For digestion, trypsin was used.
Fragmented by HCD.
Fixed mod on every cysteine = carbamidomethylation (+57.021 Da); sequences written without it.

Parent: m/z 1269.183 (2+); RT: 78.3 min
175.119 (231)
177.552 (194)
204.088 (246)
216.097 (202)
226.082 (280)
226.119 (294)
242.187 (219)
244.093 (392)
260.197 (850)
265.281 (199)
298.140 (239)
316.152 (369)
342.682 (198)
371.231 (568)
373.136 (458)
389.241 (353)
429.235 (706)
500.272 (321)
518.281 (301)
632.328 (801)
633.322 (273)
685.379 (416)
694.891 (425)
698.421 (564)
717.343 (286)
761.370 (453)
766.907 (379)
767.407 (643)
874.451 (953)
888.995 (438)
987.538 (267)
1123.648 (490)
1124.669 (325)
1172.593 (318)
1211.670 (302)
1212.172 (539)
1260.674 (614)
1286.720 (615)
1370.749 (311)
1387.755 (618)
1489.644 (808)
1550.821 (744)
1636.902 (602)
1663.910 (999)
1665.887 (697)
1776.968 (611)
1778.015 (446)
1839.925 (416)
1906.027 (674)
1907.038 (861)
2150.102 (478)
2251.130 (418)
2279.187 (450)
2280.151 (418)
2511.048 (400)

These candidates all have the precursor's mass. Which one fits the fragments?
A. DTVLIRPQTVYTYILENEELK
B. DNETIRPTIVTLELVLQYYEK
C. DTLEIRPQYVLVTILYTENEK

The peptide is DTVLIRPQTVYTYILENEELK (A). Ion matches (b and y): 20 for A, 1 for B and 1 for C.

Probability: 0.99
Peaks accounted for: {"y2 +LK": 260.197, "y3 +E": 389.241, "y4 +E": 518.281, "y5 +N": 632.328, "y6 +E": 761.370, "y7 +L": 874.451, "y8 +I": 987.538, "y15": 1839.925, "y20^2+": 1211.670, "b3 +DTV": 316.152, "b4 +L": 429.235, "b6 +IR": 698.421, "b10": 1123.648, "b11 +Y": 1286.720, "b12 +T": 1387.755, "b13 +Y": 1550.821, "b14 +I": 1663.910, "b15 +L": 1776.968, "b15^2+": 888.995, "b16 +E": 1906.027, "y2-H2O": 242.187, "y3-H2O": 371.231, "y4-H2O": 500.272, "b3-H2O": 298.140, "b12-NH3": 1370.749, "b12-H2O^2+": 685.379, "b13-H2O^2+": 766.907, "b13-NH3^2+": 767.407, "p-NH3^2+": 1260.674, "internal EN-CO": 216.097, "internal EN-H2O": 226.082, "internal PQ": 226.119, "internal EN": 244.093, "internal ENE": 373.136, "y20^2+ iso1": 1212.172, "b16 iso1": 1907.038}